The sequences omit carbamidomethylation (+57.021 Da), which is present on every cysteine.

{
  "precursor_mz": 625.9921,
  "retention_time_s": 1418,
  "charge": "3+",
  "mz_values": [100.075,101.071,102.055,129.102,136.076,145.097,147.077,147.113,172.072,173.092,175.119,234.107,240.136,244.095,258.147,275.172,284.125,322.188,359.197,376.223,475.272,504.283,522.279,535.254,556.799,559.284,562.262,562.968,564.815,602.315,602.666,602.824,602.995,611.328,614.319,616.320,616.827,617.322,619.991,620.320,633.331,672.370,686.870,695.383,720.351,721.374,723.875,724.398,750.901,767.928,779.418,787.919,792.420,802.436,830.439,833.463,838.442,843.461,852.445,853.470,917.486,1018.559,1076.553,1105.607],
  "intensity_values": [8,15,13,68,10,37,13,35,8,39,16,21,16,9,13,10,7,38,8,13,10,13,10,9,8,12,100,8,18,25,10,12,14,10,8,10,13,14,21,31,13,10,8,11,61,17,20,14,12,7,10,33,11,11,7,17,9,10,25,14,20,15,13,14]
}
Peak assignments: y_1 +K = 147.113 | y_2 +Q = 275.172 | y_3 +T = 376.223 | y_4 +Q = 504.283 | y_5 +E = 633.331 | y_6 +S = 720.351 | y_12(2+) = 723.875 | y_13(2+) +K = 787.919 | y_14(2+) +E = 852.445 | y_15(3+) +T = 602.315 | b_2 +AT = 173.092 | b_9(2+) = 522.279 | y_1-18 = 129.102 | y_2-17 = 258.147 | y_3-17 = 359.197 | y_13-17(2+) = 779.418 | b_3-18 = 284.125 | a_2 = 145.097 | p-18(3+) = 619.991 | p-17(3+) = 620.320 | Q immonium = 101.071 | E immonium = 102.055
Best hit: ATEKELKDQLSEQTQK
Certainty: 99%
Mods: none
Elemental formula: C78H134N22O31
Calculated mass: 1874.9585 Da
Mass error: -2.2 ppm
Matched intensity: 46%
Organism: Homo sapiens
Precursor neutral mass: 1874.954 Da
Stretches of unproven order: E5-Q9

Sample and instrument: Species of origin: Homo sapiens. Protease for the digest: trypsin. Precursor fragmentation: HCD.